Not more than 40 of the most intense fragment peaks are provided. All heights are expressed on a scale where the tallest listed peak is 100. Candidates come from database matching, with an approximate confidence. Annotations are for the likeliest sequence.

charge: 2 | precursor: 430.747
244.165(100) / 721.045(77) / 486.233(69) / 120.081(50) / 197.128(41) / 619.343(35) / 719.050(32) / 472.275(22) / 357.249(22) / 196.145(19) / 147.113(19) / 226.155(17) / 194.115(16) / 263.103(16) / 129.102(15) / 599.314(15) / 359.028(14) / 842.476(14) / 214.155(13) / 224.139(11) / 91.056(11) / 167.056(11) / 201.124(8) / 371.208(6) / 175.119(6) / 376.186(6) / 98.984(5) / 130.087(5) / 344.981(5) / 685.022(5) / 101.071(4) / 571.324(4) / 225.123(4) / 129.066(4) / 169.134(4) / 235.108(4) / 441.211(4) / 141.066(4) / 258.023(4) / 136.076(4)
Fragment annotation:
a_1	101.071
immonium F	120.081
y_1-H2O	129.102
y_1-NH3	130.087
y_1	147.113
a_2	214.155
b_2-H2O	224.139
b_2-NH3	225.123
y_2-H2O	226.155
FD-CO internal	235.108
y_2	244.165
FD internal	263.103
y_3	357.249
b_3-H2O	371.208
LFD internal	376.186
y_4	472.275
b_4-H2O	486.233
b_5-H2O	599.314
y_5	619.343
Top hit: QLFDLPK, 0.99
Chemical formula: C41H65N9O11 | Calculated monoisotopic mass: 859.4804 Da | Explained intensity: 60% | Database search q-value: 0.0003 | Protein: Phosphoenolpyruvate carboxykinase [GTP] (g.30617, A0A1B6EVH1)

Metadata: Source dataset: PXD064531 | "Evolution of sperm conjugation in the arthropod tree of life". Conditions of this sample: organism: Cuerna striata; material: spermatostyles (pooled from several males); extract: SDS-PAGE gel slice, in-gel tryptic digest; fraction: gel slice 3. Proteolysis was carried out with trypsin. Acquisition instrument: Orbitrap Fusion Lumos.